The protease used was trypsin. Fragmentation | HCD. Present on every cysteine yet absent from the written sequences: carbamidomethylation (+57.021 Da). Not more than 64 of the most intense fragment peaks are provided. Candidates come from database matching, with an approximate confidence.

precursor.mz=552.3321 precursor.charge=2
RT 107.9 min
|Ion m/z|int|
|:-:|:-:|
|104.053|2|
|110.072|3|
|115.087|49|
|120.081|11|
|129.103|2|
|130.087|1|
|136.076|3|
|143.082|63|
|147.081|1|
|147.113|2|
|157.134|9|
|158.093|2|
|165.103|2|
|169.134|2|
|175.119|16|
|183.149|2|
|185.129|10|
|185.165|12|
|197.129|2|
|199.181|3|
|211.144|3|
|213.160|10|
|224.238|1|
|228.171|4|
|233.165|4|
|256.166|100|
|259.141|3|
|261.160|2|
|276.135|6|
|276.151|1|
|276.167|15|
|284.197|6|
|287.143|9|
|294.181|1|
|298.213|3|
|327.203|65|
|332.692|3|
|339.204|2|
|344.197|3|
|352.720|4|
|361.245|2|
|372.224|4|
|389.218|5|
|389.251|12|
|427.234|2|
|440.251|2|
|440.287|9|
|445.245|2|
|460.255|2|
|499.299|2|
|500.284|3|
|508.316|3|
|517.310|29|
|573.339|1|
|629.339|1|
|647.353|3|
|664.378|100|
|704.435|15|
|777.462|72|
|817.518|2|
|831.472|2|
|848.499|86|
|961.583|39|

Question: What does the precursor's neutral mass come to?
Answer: Take the m/z, subtract 1.00728, multiply what remains by 2, and you get 1102.650 Da.

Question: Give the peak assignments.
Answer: 115.087 [a1+]; 120.081 [imm F]; 143.082 [b1+]; 157.134 [int. LA-CO]; 158.093 [y1-NH3+]; 175.119 [y1+]; 185.129 [int. LA]; 228.171 [a2+]; 233.165 [int. LF-CO]; 256.166 [b2+]; 259.141 [y2-NH3+]; 261.160 [int. LF]; 276.135 [int. FQ]; 276.167 [y2+]; 298.213 [int. LAL]; 327.203 [b3+]; 332.692 [y5++]; 372.224 [y3-NH3+]; 389.218 [int. LFQ]; 389.251 [y3+]; 440.287 [b4+]; 460.255 [int. ALFQ]; 499.299 [y4-H2O+]; 500.284 [y4-NH3+]; 517.310 [y4+]; 647.353 [y5-NH3+]; 664.378 [y5+]; 777.462 [y6+]; 831.472 [y7-NH3+]; 848.499 [y7+]; 961.583 [y8+]

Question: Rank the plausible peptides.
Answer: [Carbamyl]-VLALFQLTR (99%)

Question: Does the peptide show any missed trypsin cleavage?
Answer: No.

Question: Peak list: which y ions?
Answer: y1, y2, y3, y4, y5, y6, y7 and y8.

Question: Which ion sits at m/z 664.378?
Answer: The signal at m/z 664.378 is annotated y5+: the last 5 residues (FQLTR), charge 1+.

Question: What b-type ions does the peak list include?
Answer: b1, b2, b3 and b4.